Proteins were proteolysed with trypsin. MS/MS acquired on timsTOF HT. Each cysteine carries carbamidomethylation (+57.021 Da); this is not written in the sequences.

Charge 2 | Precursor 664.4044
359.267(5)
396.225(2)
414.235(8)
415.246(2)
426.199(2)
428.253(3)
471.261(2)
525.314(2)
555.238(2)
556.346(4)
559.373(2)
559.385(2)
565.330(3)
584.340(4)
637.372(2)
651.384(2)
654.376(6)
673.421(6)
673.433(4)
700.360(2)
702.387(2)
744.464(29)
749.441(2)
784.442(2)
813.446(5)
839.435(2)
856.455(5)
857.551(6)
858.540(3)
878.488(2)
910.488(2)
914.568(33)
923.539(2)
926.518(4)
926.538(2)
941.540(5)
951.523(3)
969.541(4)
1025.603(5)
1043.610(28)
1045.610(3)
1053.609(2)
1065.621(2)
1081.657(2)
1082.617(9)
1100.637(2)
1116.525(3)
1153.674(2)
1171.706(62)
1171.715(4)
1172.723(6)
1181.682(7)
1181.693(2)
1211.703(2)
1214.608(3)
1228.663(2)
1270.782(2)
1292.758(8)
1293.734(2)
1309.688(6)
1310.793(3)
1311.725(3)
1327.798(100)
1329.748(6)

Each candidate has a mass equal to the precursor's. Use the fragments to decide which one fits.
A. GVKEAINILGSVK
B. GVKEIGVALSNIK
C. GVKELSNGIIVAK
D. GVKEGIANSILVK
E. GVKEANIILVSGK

The answer is D. Matched b and y ions stand at 7 for A, 8 for B, 6 for C, 16 for D and 6 for E.

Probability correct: 0.99
Assignments: 359.267 (y(3)), 396.225 (b(4)-H2O), 414.235 (b(4)), 428.253 (int(KEGI)), 471.261 (b(5)), 556.346 (a(6)), 559.385 (y(5)), 584.340 (b(6)), 637.372 (b(7)-H2O), 673.421 (y(6)), 744.464 (y(7)), 839.435 (b(9)-NH3), 856.455 (b(9)), 857.551 (y(8)), 914.568 (y(9)), 941.540 (a(10)), 951.523 (b(10)-H2O), 969.541 (b(10)), 1025.603 (y(10)-H2O), 1043.610 (y(10)), 1082.617 (b(11)), 1171.706 (y(11)), 1181.693 (b(12)), 1270.782 (y(12)), 1327.798 (p)